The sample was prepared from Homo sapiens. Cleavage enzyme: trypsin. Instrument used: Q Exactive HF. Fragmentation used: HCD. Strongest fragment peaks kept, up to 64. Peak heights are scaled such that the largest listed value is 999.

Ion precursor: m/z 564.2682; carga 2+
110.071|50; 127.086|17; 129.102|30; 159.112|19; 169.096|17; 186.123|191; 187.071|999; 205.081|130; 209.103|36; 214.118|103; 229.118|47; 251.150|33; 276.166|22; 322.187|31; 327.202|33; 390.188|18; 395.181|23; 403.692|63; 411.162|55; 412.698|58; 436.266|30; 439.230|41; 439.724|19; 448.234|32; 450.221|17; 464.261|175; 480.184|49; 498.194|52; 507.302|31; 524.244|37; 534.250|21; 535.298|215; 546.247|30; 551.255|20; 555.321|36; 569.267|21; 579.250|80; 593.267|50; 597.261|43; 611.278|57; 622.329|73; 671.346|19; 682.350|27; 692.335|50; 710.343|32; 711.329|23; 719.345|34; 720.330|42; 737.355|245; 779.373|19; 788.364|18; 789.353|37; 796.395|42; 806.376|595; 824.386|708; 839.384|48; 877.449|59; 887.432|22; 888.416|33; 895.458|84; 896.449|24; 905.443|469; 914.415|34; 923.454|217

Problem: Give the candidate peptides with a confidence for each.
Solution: NVIHASDSVEG (confident)

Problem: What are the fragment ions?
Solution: 205.081: y2, 914.415: y9, 214.118: b2, 327.202: b3, 464.261: b4, 535.298: b5, 622.329: b6, 737.355: b7, 824.386: b8, 412.698: b8 2+, 923.454: b9, 187.071: y2-H2O, 719.345: b7-H2O, 720.330: b7-NH3, 806.376: b8-H2O, 403.692: b8-H2O 2+, 905.443: b9-H2O, 186.123: a2, 436.266: a4, 507.302: a5, 796.395: a8, 895.458: a9, 209.103: HA internal, 229.118: VE internal, 251.150: IH internal, 322.187: IHA internal, 411.162: HASD internal, 110.071: H immonium

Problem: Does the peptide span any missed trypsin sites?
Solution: None present.

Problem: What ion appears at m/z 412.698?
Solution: The peak at m/z 412.698 is assigned to b8 2+, which represents the first 8 residues (NVIHASDS), charge 2+.

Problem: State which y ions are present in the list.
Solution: y2 and y9.

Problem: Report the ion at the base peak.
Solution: Peak m/z 187.071 -> y2-H2O: the last 2 residues (EG), charge 1+ after loss of water.